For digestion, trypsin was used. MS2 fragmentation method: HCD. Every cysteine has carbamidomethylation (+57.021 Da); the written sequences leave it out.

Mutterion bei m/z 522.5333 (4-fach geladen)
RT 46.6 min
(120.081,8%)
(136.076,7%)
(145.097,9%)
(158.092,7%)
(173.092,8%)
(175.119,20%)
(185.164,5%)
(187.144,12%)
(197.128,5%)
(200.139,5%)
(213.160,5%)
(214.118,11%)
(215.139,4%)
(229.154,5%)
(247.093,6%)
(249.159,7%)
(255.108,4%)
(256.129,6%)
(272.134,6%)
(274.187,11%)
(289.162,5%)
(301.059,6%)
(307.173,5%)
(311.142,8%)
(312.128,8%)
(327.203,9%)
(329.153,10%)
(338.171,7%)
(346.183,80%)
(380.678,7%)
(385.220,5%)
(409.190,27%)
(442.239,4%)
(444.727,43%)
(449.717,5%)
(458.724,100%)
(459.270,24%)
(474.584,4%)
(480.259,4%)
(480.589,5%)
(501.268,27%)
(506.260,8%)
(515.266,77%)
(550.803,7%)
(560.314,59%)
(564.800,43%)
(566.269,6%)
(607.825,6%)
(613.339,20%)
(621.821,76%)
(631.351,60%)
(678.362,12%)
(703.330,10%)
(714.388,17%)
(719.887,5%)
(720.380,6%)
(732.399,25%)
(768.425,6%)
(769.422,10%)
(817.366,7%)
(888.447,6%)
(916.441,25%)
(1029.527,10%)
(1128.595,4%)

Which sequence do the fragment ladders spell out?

The precursor sits at m/z 522.5333 with charge 4+, so the neutral mass is 2086.104 Da.

y series read C-terminus first; origin at water plus a proton (19.018):
y1 175.119: +156.101 = R
y2 289.162: +114.043 = N
y3 346.183: +57.021 = G
y4 459.270: +113.087 = L/I
y5 560.314: +101.044 = T
y6 631.351: +71.037 = A
y7 732.399: +101.048 = T
What is left from the last y ion to MH+: 1354.71 = a gap, left open

The b-ion series, read from the N-terminus, with a start of 1.007 (one proton):
b? 566.269: +565.262 = a gap, left open
b? 703.330: +137.061 = H
b? 817.366: +114.036 = a gap consistent with N, or G + G
b? 916.441: +99.075 = V
b? 1029.527: +113.086 = L/I
b? 1128.595: +99.068 = V

Across the two ladders, b 1128.595 to the complement of y 732.399: 227.12 = a gap consistent with A + R, or L/I + N, or Q + V

Sequence with mass gaps: [565.262 Da]H[114.036 Da]VLV[227.12 Da]TATLGNR. L = Leu or Ile.

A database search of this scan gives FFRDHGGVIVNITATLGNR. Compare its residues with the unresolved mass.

Gap 565.262 -> FFRD (565.265)
Gap 114.036 -> GG (114.043)
Gap 227.12 -> NI (227.127)
Whole peptide: calculated 2086.107 Da, measured 2086.104.

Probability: 0.99
Ions assigned: {"175.119": "y1", "289.162": "y2", "346.183": "y3", "459.270": "y4", "560.314": "y5", "631.351": "y6", "732.399": "y7", "566.269": "b4", "703.330": "b5", "380.678": "b6++", "817.366": "b7", "409.190": "b7++", "916.441": "b8", "458.724": "b8++", "1029.527": "b9", "515.266": "b9++", "1128.595": "b10", "564.800": "b10++", "621.821": "b11++", "678.362": "b12++", "158.092": "y1-NH3", "272.134": "y2-NH3", "329.153": "y3-NH3", "442.239": "y4-NH3", "613.339": "y6-H2O", "307.173": "y6-H2O++", "714.388": "y7-H2O", "449.717": "b8-H2O++", "506.260": "b9-H2O++", "719.887": "b13-H2O++", "720.380": "b13-NH3++", "888.447": "a8", "145.097": "int(TA-CO)", "173.092": "int(TA)", "185.164": "int(VI-CO)", "187.144": "int(IT-CO)", "197.128": "int(IT-H2O)", "213.160": "int(VI)", "214.118": "int(VN)", "215.139": "int(IT)", "327.203": "int(IVN)", "120.081": "immonium F"}